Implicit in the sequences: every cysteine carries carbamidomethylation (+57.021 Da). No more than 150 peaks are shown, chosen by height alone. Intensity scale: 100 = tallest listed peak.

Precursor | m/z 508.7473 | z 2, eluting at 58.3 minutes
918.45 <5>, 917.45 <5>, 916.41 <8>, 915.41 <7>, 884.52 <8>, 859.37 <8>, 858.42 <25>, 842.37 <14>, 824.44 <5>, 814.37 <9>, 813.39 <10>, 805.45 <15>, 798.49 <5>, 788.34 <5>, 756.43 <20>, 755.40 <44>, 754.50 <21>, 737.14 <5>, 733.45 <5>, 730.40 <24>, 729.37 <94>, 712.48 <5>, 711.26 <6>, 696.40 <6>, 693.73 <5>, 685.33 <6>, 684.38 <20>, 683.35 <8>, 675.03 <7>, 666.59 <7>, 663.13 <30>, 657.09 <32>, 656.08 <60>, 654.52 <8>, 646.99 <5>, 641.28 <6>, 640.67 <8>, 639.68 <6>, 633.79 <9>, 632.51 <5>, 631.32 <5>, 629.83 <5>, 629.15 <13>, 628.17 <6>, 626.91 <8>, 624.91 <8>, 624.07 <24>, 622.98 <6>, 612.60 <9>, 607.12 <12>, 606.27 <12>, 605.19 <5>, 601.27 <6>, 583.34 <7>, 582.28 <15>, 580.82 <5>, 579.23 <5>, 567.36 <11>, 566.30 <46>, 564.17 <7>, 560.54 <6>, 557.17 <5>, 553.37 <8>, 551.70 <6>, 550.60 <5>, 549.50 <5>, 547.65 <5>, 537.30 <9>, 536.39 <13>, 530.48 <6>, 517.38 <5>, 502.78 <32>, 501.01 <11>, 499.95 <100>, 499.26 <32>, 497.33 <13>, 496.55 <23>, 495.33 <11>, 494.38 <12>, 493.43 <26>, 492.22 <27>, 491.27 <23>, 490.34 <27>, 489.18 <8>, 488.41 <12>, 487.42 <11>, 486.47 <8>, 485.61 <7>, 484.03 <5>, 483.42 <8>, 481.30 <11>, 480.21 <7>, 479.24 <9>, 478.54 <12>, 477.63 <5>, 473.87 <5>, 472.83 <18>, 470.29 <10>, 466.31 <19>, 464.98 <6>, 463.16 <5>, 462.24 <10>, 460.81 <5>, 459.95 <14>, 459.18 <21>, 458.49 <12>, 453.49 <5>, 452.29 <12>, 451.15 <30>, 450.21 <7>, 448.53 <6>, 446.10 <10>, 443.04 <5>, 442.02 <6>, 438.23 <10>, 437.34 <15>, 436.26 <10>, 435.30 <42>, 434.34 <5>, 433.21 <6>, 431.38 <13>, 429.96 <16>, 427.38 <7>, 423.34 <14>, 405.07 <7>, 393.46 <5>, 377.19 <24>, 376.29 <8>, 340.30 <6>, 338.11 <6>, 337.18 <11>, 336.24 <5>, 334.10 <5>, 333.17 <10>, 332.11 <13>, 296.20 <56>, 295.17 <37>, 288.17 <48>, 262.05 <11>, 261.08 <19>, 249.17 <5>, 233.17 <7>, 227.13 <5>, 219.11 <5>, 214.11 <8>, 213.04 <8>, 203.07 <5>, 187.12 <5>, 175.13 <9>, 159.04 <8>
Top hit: TGEYMFIR - 99%
PTMs: none; Precursor error: +0.3 ppm; Cleavages seen: 7 of 7; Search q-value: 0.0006; Protein: Cubilin (CUBN, O60494); Taxon: Homo sapiens; Observed mass: 1015.480 Da; Specificity: one end was not made by the enzyme; Order not shown by the fragments: none
Explained peaks: prec-H2O²⁺ (499.95), y5 (729.37), y2 (288.17), y4 (566.30), y3 (435.30), b4 (451.15), y6 (858.42), y5 M+1 (730.40), y6²⁺ (429.96), b5 (582.28), b7 (842.37), b4 M+1 (452.29), y4 M+1 (567.36), y3 M+1 (436.26), y1 (175.13), b2 (159.04), y6 M+1 (859.37), b5 M+1 (583.34), b5-H2O (564.17), y7 (915.41), b6-H2O (711.26), b4-H2O (433.21), b7-H2O (824.44)

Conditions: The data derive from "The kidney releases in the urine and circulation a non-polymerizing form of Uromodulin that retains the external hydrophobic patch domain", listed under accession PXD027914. The sample was taken from Homo sapiens. The sample: method: Orbitrap Fusion Lumos, trypsin digest, CID. Enzyme: trypsin. Fragmentation was done with CID. Fragment masses are of low resolution, good to about 0.5 m/z.